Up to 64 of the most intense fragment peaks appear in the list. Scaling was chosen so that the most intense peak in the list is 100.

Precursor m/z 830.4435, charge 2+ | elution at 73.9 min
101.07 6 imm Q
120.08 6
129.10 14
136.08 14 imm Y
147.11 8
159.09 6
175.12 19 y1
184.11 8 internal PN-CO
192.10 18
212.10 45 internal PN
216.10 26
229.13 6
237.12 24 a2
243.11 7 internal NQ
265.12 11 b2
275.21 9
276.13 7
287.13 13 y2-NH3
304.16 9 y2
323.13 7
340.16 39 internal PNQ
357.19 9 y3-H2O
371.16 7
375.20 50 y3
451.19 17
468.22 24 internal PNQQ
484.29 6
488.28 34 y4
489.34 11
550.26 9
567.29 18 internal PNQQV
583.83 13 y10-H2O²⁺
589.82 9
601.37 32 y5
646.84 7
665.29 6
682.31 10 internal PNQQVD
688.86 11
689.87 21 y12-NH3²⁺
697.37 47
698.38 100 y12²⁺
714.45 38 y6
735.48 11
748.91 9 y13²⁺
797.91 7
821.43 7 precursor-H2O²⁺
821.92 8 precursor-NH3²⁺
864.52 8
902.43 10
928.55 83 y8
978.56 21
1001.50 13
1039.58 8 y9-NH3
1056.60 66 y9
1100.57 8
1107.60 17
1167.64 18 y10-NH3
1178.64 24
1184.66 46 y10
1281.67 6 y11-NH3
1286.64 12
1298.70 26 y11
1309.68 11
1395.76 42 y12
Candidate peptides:
- YTPNQQVDLLIAER [near certain, 99%]
PTMs: none; Chemical formula: C73H118N20O24; Calculated mass: 1658.8628 Da; Explained intensity: 70%; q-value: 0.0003; Organism: Vibrio cholerae; Neutral mass: 1658.872 Da

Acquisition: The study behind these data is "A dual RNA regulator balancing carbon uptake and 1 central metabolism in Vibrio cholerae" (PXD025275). Sample species: Vibrio cholerae O1 biovar El Tor str. N16961. Sample conditions: material: cell lysate immunoprecipitate; genotype: wild type with empty vector control; treatment: anti-FLAG pull-down; medium: LB; time: mid-log phase. The sample was digested using trypsin. Instrument used: Q Exactive Plus. Fragmentation used: HCD.